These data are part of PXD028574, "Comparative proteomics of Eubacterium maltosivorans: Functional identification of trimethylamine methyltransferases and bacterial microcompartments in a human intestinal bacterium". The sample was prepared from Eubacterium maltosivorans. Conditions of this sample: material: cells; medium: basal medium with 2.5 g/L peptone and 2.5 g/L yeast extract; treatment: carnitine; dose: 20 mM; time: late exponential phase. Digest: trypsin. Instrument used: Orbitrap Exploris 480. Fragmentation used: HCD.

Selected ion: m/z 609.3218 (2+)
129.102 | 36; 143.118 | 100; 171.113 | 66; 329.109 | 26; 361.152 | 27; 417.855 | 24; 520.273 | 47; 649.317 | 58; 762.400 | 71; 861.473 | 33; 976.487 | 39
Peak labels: [(129.102, "y(1)-H2O"), (143.118, "a(2)"), (171.113, "b(2)"), (520.273, "y(5)"), (649.317, "y(6)"), (762.400, "y(7)"), (861.473, "y(8)"), (976.487, "y(9)")]
Proposed sequence: GLADVLEGSQTK [firm, 99%]
Modifications: none; Theoretical neutral mass: 1216.6299 Da; Matched intensity: 85%; Bonds covered: 6 of 11; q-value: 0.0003; From protein: Probable nicotinate-nucleotide pyrophosphorylase [carboxylating] (nadC, A0A4P9C6X5); Residues: 120-131; Taxon: Eubacterium maltosivorans; Measured neutral mass: 1216.629 Da; Residues the ladder does not order: G1-L2, G8-K12